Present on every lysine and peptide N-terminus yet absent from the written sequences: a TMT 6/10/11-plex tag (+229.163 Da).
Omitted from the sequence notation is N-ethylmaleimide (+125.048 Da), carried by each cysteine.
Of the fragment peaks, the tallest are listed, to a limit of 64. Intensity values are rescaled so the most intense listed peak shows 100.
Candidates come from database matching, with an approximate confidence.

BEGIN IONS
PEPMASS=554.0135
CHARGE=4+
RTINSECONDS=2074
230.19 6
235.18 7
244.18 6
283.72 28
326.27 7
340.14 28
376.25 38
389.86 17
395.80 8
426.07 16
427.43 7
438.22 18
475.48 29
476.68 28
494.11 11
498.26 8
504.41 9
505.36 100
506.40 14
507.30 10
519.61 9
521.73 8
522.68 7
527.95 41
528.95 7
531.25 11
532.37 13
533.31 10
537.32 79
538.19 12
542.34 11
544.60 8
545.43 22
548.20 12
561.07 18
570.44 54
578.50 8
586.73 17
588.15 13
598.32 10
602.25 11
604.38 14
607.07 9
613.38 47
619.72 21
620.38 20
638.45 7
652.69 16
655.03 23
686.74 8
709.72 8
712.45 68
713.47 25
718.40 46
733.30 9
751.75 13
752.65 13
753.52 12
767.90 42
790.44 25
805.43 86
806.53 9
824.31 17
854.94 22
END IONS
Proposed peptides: {"AHQLVMEGYNWCHDR": "99%"}
Modified residues: only the fixed ones
Elemental formula: C94[13C]4H142N27[15N]O27S2
Monoisotopic mass: 2212.0145 Da
Precursor mass error: +4.7 ppm
Intensity explained: 16%
Cleavages seen: 7 of 14
Precursor neutral mass: 2212.025 Da
Residues the ladder does not order: A1-H2, G8-C12, H13-R15
Interpreted peaks:
283.72,b3^2
389.86,b5^2
427.43,y3
438.22,b2
548.20,b8^2 or b3-H2O
588.15,y8^2
652.69,y9^2
718.40,y10^2
767.90,y11^2
824.31,y12^2 or y5-NH3

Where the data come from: The sample was prepared from Mus musculus. Digestion protease: trypsin. These are CID spectra acquired on LTQ Orbitrap Velos. Fragments were measured at unit resolution, so match them within 0.5 m/z.